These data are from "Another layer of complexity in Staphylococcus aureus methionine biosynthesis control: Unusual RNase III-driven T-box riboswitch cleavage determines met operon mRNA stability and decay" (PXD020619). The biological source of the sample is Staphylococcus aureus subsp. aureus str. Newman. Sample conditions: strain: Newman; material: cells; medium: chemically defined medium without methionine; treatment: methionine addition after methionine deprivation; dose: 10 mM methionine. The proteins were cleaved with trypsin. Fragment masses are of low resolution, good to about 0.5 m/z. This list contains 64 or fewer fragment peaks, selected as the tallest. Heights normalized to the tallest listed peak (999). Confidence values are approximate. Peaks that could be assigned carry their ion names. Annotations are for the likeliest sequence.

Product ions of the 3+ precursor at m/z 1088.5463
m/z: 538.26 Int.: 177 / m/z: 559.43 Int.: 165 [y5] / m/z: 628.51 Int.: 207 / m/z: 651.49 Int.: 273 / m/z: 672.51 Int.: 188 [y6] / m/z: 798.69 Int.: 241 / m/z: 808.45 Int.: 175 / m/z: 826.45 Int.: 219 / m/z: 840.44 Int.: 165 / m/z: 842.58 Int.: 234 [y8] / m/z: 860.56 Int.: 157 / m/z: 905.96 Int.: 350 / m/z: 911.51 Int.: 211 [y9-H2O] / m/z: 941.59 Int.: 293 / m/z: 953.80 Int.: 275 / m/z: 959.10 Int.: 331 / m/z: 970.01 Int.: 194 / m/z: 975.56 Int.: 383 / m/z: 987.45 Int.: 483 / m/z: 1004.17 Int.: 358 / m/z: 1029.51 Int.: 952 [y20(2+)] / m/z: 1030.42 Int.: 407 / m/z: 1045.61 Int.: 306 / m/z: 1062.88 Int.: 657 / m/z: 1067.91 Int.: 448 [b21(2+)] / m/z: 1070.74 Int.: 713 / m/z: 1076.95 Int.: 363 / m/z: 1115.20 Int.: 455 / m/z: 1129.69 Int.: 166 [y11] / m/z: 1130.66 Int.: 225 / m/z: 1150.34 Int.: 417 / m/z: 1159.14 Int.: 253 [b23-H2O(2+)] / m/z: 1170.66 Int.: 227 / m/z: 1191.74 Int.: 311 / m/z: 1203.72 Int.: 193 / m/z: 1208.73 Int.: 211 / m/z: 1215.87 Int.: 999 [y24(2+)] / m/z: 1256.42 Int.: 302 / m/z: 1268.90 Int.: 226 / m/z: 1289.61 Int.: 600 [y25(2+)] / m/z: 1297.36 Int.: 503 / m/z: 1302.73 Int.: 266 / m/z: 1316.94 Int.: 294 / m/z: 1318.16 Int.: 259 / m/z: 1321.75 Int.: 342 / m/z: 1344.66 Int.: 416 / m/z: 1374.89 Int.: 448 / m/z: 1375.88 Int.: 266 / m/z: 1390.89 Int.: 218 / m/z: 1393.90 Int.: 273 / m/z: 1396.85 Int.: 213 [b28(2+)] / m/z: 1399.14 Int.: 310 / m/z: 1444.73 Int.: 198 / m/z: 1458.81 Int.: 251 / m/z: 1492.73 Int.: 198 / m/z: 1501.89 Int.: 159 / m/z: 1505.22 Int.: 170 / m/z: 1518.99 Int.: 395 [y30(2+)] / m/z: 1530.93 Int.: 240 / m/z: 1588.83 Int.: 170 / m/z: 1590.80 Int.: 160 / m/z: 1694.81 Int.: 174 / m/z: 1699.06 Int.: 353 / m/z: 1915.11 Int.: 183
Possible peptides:
1. VQTGDSVFAMGNPLGLQFANSVTSGIISASER[Label:13C(6)15N(4)] | fairly high
Monoisotopic mass: 3262.6168 Da
Precursor error: +0.1 ppm
Cleavages seen: 9 of 31
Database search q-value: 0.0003
From protein: Serine protease HtrA-like (NWMN_1621, A0A0H3K902)
Protein positions: 197-228
Observed mass: 3262.617 Da
Order taken from the database: V1-Q2, T3-V7, A9-N12, P13-S21, V22-S24, G25-I26, A29-R32